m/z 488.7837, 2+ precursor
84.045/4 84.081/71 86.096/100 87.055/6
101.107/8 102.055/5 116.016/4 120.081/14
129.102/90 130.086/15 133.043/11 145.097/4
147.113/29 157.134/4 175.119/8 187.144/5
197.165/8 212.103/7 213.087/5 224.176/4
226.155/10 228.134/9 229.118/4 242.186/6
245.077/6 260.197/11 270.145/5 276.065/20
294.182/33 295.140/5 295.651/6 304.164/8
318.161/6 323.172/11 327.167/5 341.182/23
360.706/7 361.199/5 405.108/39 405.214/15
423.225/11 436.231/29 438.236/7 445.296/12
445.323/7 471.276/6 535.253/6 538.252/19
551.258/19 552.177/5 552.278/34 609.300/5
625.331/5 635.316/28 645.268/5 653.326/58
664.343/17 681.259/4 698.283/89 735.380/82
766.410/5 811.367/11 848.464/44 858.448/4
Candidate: KLAIN[Deamidated]GFGR
Reliability: almost certain
PTMs: deamidation on N5
Cleavages seen: 6 of 8
Peak annotations:
- 84.081: immonium K-NH3
- 86.096: immonium L/I
- 101.107: a1
- 120.081: immonium F
- 175.119: y1
- 224.176: b2-H2O
- 242.186: b2
- 361.199: y3-H2O
- 436.231: y4
- 551.258: y5
- 664.343: y6
- 735.380: y7
- 848.464: y8

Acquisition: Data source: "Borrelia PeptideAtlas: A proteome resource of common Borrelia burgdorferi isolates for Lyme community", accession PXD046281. organism=Borreliella burgdorferi. Experimental condition: run type: fraction series; strain: B31-5A4; extract: total proteome, high pH reversed-phase fractionation; fraction: fraction 9.